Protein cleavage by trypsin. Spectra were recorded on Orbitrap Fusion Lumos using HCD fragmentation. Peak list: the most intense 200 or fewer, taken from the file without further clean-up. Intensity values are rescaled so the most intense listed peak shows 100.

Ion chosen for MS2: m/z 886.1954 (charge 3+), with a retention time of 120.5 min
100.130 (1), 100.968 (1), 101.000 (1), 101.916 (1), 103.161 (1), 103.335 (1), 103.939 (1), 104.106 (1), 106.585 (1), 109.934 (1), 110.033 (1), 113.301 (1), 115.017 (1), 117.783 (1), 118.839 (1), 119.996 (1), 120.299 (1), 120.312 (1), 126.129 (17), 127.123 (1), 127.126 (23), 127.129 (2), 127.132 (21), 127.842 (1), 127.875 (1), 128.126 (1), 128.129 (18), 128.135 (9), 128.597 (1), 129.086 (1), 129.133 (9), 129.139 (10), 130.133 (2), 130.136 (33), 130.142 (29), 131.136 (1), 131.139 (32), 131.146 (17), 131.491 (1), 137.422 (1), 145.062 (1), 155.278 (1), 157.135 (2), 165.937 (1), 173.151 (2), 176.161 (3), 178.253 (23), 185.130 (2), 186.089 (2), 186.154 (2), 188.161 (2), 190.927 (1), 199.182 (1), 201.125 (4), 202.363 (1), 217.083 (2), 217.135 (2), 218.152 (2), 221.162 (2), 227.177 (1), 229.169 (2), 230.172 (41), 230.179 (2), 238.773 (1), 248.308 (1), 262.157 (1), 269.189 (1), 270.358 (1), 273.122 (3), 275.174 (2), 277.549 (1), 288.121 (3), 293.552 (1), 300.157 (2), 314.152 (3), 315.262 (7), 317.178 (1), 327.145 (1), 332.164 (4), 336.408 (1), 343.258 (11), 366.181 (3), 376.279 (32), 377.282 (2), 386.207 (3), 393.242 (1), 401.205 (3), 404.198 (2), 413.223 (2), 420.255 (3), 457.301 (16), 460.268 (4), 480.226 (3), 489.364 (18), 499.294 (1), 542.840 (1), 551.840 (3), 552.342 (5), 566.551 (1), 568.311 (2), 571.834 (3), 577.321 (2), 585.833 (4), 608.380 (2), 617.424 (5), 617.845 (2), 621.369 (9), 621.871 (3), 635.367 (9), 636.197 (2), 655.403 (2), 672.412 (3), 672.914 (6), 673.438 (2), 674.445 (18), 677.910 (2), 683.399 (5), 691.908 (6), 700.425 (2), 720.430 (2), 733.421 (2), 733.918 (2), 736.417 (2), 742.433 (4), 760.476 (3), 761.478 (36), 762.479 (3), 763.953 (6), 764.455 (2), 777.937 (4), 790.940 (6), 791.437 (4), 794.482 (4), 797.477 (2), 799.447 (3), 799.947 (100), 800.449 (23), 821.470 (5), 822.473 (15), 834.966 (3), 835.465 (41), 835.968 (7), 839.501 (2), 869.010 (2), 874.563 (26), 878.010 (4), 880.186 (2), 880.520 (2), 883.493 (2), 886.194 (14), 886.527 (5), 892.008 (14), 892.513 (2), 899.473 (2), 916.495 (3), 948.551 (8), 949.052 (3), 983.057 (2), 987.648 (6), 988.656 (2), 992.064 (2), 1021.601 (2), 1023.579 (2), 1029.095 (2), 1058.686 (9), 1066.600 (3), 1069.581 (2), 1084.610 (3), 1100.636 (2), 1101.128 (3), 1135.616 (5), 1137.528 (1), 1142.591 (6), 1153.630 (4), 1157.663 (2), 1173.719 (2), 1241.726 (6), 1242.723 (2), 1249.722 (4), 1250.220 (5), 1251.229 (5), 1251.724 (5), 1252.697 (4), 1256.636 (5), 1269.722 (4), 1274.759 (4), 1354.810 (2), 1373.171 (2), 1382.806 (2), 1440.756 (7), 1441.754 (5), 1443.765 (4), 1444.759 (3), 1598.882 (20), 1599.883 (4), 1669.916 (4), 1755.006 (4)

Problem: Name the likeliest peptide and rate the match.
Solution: [+229.1629]-INPERPFSVLTDAILSGQIK[+229.1629], probability 0.99

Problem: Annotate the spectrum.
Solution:
799.947  b12++
835.465  b13++
230.172  tag ion
761.478  y5
130.136  tag reporter
131.139  tag reporter
376.279  y1
130.142  tag reporter
874.563  y6
127.126  tag reporter
800.449  b12++ iso1
127.132  tag reporter
1598.882  b12
128.129  tag reporter
674.445  y4
489.364  y2
126.129  tag reporter
131.146  tag reporter
457.301  b2
822.473  b5-NH3
892.008  b14++
886.194  p+++
343.258  b1
129.139  tag reporter
635.367  b9++
128.135  tag reporter
129.133  tag reporter
1058.686  y8
948.551  b15++
315.262  a1
835.968  b13++ iso1
790.940  b12-H2O++
987.648  y7
691.908  b10++
1241.726  a9
683.399  b4
886.527  p+++ iso1
617.424  y3
1153.630  b8-NH3
1274.759  y10
1252.697  b9-NH3
791.437  b12-H2O++ iso1
1599.883  b12 iso1
742.433  b11++
460.268  b6-NH3++
585.833  b8++
332.164  int. PFS
1669.916  b13
201.125  int. LS
1269.722  b9
288.121  int. TDA
949.052  b15++ iso1
273.122  int. SGQ
314.152  int. PFS-H2O
762.479  y5 iso1
1084.610  b18++
386.207  int. LSGQ
401.205  int. LTDA
1066.600  b7-NH3
420.255  b5++
1101.128  y18++ iso1
839.501  b5
892.513  b14++ iso1
1354.810  a10
733.421  b11-H2O++
1173.719  y9
880.186  p-H2O+++
186.089  int. GQ
992.064  b16++
577.321  b8-NH3++
1382.806  b10
217.083  int. TD
1157.663  y19++
377.282  y1 iso1
130.133  tag reporter
880.520  p-H2O+++ iso1
1242.723  a9 iso1
655.403  a4
157.135  int. AI-CO
127.129  tag reporter
300.157  int. DAI
883.493  b14-NH3++
983.057  b16-H2O++
988.656  y7 iso1
185.130  int. AI
1100.636  y18++
733.918  b11-H2O++ iso1
128.126  tag reporter
227.177  int. IL
127.123  tag reporter
199.182  int. IL-CO
131.136  tag reporter
145.062  int. SG

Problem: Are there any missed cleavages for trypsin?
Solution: No.

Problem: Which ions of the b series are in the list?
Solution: b1, b2, b4, b5, b8, b9, b10, b11, b12, b13, b14, b15, b16 and b18.

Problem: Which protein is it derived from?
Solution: Carbon monoxide dehydrogenase (Dhaf_2798, B8FXA3), residues 440 to 459.